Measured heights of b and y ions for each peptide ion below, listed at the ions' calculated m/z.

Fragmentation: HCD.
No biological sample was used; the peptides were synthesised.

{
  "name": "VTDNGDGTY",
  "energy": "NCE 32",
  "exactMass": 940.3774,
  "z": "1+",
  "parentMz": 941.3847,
  "mzs": [182.081, 201.123, 283.129, 316.150, 430.193, 487.215, 602.242, 659.263, 760.311],
  "intensities": [380, 1000, 440, 510, 420, 600, 710, 370, 310],
  "annotation": ["y1", "b2", "y2", "b3", "b4", "b5", "b6", "b7", "b8"]
}

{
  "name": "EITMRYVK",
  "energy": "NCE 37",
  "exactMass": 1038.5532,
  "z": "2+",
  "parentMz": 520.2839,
  "mzs": [147.113, 243.134, 246.181, 344.182, 348.697, 399.221, 409.245, 455.763, 565.346, 631.323, 696.386, 794.387, 797.434, 893.455, 910.518],
  "intensities": [330, 100, 60, 20, 20, 110, 50, 60, 100, 130, 210, 90, 1000, 60, 60],
  "annotation": ["y1", "b2", "y2", "b3", "y5²⁺", "y6²⁺", "y3", "y7²⁺", "y4", "b5", "y5", "b6", "y6", "b7", "y7"]
}

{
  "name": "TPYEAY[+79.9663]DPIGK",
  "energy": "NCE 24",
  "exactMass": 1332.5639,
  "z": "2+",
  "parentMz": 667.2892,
  "mzs": [147.113, 199.108, 204.134, 317.218, 362.171, 414.271, 491.214, 529.298, 562.251, 568.239, 616.765, 772.328, 805.280, 843.365, 920.307, 972.407, 1017.360, 1130.444, 1135.471, 1187.466, 1232.523],
  "intensities": [90, 210, 520, 10, 180, 620, 260, 70, 110, 520, 1000, 200, 60, 530, 500, 260, 10, 270, 460, 40, 10],
  "annotation": ["y1", "b2", "y2", "y3", "b3", "y4", "b4", "y5", "b5", "y9²⁺", "y10²⁺", "y6", "b6", "y7", "b7", "y8", "b8", "b9", "y9", "b10", "y10"]
}

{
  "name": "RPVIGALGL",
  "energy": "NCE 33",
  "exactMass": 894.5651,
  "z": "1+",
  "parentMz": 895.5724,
  "mzs": [254.161, 353.230, 466.314, 523.335, 543.350, 594.372, 707.456, 739.471, 764.478],
  "intensities": [460, 360, 270, 310, 190, 250, 300, 630, 1000],
  "annotation": ["b2", "b3", "b4", "b5", "y6", "b6", "b7", "y8", "b8"]
}

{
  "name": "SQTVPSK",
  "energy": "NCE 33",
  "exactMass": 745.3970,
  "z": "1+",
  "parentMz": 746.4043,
  "mzs": [147.113, 216.098, 234.145, 317.146, 331.198, 416.214, 430.266, 531.314],
  "intensities": [90, 280, 120, 280, 1000, 20, 60, 30],
  "annotation": ["y1", "b2", "y2", "b3", "y3", "b4", "y4", "y5"]
}

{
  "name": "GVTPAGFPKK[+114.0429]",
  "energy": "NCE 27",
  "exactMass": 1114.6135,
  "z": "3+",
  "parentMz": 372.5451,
  "mzs": [157.097, 243.655, 258.145, 261.156, 317.190, 381.219, 389.251, 428.240, 429.745, 480.269, 486.303, 633.372, 690.393, 761.430, 858.483],
  "intensities": [530, 20, 220, 210, 20, 20, 90, 20, 840, 160, 1000, 220, 450, 540, 30],
  "annotation": ["b2", "y3²⁺", "b3", "y1", "y4²⁺", "y6²⁺", "y2", "b9²⁺", "y7²⁺", "y8²⁺", "y3", "y4", "y5", "y6", "y7"]
}